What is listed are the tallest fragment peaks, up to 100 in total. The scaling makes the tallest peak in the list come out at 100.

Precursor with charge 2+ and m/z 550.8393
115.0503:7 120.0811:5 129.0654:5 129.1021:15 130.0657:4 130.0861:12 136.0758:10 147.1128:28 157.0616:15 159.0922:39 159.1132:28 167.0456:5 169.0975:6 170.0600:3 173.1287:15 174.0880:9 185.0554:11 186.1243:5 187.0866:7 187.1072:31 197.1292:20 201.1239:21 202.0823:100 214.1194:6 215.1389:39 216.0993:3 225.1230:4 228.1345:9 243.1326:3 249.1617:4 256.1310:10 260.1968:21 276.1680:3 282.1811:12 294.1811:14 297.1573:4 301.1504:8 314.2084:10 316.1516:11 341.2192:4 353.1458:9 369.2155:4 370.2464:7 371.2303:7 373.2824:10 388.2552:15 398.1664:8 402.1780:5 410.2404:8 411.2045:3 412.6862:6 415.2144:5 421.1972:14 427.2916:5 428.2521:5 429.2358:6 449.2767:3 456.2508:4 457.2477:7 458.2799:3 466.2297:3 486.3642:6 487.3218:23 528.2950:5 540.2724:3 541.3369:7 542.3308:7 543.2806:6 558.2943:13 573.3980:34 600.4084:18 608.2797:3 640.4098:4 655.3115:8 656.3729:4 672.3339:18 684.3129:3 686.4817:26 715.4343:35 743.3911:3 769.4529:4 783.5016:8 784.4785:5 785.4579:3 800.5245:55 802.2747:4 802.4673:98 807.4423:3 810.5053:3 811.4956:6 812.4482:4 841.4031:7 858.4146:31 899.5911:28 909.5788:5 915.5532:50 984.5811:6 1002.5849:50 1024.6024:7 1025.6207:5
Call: SNVNISLLLK
Reliability: very strong
Theoretical neutral mass: 1099.6601 Da | Precursor error: +3.6 ppm | Explained intensity: 30% | Backbone bonds with an ion: 8 of 9 | Protein: histidine kinase (Celly_1237, F0RGN6) | Protein positions: 210-219 | Species: Cellulophaga lytica | Stretches of unproven order: S1-N2
Fragment annotation: 147.1128: y1, 260.1968: y2, 373.2824: y3, 486.3642: y4, 573.3980: y5, 686.4817: y6, 800.5245: y7, 899.5911: y8, 202.0823: b2, 301.1504: b3, 129.1021: y1-H2O, 130.0861: y1-NH3, 783.5016: y7-NH3, 185.0554: b2-NH3, 398.1664: b4-NH3, 174.0880: a2, 314.2084: internal-ISL, 427.2916: internal-ISLL, 428.2521: internal-NISL

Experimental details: Organisms in this study: Cellulophaga lytica and Pseudosulfitobacter pseudonitzschiae. The sample: material: cells from agar colonies; medium: RMAR agar (1.2% agar). enzyme=trypsin. These are HCD spectra acquired on Orbitrap Exploris 480.